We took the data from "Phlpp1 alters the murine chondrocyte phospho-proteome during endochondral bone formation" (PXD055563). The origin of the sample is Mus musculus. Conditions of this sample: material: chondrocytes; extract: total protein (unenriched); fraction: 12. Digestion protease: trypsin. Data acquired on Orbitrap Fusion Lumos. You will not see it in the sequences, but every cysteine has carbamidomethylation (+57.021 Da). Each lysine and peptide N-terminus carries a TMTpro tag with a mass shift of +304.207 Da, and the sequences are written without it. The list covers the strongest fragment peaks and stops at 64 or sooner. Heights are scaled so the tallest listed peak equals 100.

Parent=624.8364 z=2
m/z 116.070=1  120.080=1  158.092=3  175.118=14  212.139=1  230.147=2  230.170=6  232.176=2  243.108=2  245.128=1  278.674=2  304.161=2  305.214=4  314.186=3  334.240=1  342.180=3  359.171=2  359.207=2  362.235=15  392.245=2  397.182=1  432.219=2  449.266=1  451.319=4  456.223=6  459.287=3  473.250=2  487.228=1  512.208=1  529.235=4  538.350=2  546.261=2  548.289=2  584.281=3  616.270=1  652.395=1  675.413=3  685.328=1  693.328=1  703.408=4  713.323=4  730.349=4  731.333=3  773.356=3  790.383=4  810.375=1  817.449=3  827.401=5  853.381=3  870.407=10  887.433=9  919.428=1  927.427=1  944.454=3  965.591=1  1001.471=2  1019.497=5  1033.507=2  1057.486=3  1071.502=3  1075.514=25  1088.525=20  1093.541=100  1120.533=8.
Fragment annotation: 120.080 = F immonium; 158.092 = y1-17; 175.118 = y1; 304.161 = y2; 305.214 = whole tag; 334.240 = a1; 342.180 = internal PPF; 359.171 = internal PFN; 362.235 = b1; 432.219 = y3; 456.223 = internal PPFN; 459.287 = b2; 487.228 = internal PFNQ; 529.235 = y4-17; 546.261 = y4; 584.281 = internal PPFNQ; 616.270 = internal PFNQE; 675.413 = a4; 693.328 = y5; 703.408 = b4; 713.323 = internal PPFNQE; 773.356 = y6-17; 790.383 = y6; 817.449 = b5; 870.407 = y7-17; 887.433 = y7
Rank 1: GPPFNQER (confident, 99%)
Modified residues: only the fixed ones | Chemical formula: C49[13C]7H86N14[15N]2O16 | Calculated monoisotopic mass: 1247.6583 Da | Precursor error: -0.1 ppm | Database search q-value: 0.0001 | Protein: Protein PRRC2C (Prrc2c, Q3TLH4) | Taxon: Mus musculus | Neutral mass: 1247.658 Da